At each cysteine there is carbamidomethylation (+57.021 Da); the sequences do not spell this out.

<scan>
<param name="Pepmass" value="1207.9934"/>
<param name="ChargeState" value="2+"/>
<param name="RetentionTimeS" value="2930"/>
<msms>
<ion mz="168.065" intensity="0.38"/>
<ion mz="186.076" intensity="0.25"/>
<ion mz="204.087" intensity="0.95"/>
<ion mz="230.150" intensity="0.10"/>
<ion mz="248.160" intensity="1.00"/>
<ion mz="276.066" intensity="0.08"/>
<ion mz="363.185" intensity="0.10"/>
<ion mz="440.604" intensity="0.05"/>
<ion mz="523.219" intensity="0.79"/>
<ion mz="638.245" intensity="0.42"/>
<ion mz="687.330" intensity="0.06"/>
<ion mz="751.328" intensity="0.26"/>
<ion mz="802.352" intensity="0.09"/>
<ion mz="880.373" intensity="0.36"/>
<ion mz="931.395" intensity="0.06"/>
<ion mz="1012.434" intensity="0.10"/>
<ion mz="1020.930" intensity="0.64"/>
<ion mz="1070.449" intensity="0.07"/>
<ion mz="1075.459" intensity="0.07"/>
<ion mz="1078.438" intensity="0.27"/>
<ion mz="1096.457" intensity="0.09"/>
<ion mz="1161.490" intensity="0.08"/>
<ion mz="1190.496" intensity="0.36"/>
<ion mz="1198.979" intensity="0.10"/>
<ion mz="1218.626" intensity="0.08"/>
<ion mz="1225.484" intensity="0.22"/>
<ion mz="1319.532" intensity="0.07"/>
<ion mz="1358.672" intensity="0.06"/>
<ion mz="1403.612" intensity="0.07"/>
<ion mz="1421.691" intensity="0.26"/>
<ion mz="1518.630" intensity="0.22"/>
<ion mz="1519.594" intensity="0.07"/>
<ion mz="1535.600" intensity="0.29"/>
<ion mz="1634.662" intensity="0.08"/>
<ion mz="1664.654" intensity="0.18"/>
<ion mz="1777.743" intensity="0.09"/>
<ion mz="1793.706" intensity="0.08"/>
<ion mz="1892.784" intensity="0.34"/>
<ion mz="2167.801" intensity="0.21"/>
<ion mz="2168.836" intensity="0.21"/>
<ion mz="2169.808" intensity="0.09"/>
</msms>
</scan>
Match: VCN[Deamidated]GVRDCLDETDELDCDTK, 0.98
Mods: deamidation on N3 | Chemical formula: C93H151N27O42S3 | Precursor error: +2.1 ppm | Matched intensity: 67% | Observed mass: 2413.972 Da
Annotation: 230.150 (y2-H2O+) | 248.160 (y2+) | 276.066 (internal CN[Deamidated]) | 363.185 (y3+) | 523.219 (y4+) | 638.245 (y5+) | 687.330 (b6+) | 751.328 (y6+) | 802.352 (b7+) | 880.373 (y7+) | 1012.434 (y17-NH3++) | 1020.930 (y17++) | 1075.459 (b9+) | 1078.438 (y18++) | 1096.457 (y9+) | 1190.496 (b10+) | 1198.979 (p-H2O++) | 1225.484 (y10+) | 1319.532 (b11+) | 1535.600 (b13+) | 1664.654 (b14+) | 1777.743 (b15+) | 1892.784 (b16+) | 2167.801 (b18+)

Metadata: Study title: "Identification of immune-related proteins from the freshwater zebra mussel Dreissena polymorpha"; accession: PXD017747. The sample under study is from Dreissena polymorpha. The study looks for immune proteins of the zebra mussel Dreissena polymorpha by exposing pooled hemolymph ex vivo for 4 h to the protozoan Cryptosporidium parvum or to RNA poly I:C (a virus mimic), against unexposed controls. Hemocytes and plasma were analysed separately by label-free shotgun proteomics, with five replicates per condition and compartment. Enzyme: trypsin. Instrument: Q Exactive HF.